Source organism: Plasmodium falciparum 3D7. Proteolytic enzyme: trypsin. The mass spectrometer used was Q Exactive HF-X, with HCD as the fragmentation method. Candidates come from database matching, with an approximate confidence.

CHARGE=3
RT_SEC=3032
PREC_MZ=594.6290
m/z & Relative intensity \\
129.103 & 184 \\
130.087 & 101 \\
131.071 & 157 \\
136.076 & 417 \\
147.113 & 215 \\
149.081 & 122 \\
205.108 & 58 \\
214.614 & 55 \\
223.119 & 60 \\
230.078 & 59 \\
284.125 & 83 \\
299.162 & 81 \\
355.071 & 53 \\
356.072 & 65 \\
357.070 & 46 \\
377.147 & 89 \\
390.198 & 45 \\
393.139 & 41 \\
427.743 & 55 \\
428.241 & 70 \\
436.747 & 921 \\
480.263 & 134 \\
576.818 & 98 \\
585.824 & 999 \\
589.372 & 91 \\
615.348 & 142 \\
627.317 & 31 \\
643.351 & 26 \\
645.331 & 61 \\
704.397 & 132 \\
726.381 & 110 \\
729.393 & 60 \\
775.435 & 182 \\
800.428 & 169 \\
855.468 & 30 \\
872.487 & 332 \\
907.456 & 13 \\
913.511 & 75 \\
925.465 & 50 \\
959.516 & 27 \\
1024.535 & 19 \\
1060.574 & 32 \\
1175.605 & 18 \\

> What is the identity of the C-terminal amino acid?
K (lysine).

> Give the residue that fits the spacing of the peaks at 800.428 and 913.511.
With a residue mass of 113.084, leucine or isoleucine (L/I) matches the gap of 113.083.

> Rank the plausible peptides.
ESLYNDFIANPKNEK, 0.99

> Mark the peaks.
- 129.103: y1-H2O
- 130.087: y1-NH3
- 136.076: Imm-Y
- 147.113: y1
- 377.147: int NDF
- 390.198: y3
- 393.139: int YND
- 615.348: y5
- 645.331: y11++
- 729.393: y6
- 800.428: y7
- 913.511: y8
- 1060.574: y9
- 1175.605: y10

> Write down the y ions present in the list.
y1, y3, y5, y6, y7, y8, y9, y10 and y11.

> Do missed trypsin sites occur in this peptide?
After K12; 1 in total.

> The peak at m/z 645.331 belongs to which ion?
m/z 645.331 represents y11++, namely the last 11 residues (NDFIANPKNEK), charge 2+.

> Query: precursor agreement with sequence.
The error is +1.1 ppm relative to the theoretical m/z of 594.6283.